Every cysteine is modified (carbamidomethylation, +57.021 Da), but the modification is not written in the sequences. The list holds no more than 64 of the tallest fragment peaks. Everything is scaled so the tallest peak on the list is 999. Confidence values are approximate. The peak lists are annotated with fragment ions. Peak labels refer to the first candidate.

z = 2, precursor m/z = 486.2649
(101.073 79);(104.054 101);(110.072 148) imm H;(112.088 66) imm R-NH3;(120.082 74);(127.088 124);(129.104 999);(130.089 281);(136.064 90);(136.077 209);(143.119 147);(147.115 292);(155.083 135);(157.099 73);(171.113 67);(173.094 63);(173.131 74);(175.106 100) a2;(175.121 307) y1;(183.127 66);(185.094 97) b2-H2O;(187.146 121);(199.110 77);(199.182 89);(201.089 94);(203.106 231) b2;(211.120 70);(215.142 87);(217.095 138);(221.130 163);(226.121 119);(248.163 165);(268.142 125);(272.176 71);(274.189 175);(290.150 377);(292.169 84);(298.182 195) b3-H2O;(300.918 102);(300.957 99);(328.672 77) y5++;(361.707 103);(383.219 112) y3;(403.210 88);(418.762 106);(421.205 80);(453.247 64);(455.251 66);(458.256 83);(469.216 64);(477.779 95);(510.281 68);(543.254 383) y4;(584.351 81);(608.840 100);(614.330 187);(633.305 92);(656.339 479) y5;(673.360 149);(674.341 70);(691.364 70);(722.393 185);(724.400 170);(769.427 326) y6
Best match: TTIICAHR - high
PTMs: only the fixed ones; Share of listed intensity explained: 27%; Cleavages seen: 5 of 7; Order not fixed by the main ion series: A6-H7

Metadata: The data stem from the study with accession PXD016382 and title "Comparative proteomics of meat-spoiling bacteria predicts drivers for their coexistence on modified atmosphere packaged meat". Conditions of this sample: material: bacterial cells; medium: meat simulation medium; time: exponential growth phase. Proteins were cut into peptides with trypsin. Fragmentation was carried out by HCD, with Q Exactive HF-X as the instrument.